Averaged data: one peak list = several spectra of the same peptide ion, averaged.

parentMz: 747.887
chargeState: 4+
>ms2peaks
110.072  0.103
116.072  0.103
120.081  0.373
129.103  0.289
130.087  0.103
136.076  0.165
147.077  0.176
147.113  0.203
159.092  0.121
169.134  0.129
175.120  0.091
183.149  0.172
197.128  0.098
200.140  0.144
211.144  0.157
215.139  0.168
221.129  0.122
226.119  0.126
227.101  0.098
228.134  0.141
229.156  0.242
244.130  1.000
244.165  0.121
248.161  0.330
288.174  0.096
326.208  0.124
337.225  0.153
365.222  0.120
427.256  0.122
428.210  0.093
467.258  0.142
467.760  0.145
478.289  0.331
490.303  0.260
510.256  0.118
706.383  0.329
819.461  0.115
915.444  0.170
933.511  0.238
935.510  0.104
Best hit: RHALPMIN[+0.9840]ILTFDGDIRESAQVFDTK, probability 0.80; RHALPMINILTFDGDIRESAQ[+0.9840]VFDTK, probability 0.10
These differ only in where the modification sits.
Protein: Valine--tRNA ligase (valS, P07118)
Interpreted peaks for the leading candidate: y1 +K (147.113); y2 +T (248.161); y4 +FD (510.256); b4 (478.289); b5^2 +P (288.174); b6 +M (706.383); b7 +I (819.461); y1-18 (129.103); y1-17 (130.087); y2-17^2 (116.072); immonium H (110.072); immonium F (120.081)

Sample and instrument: In terms of species, the sample is from Escherichia coli. The data were collected using HCD fragmentation.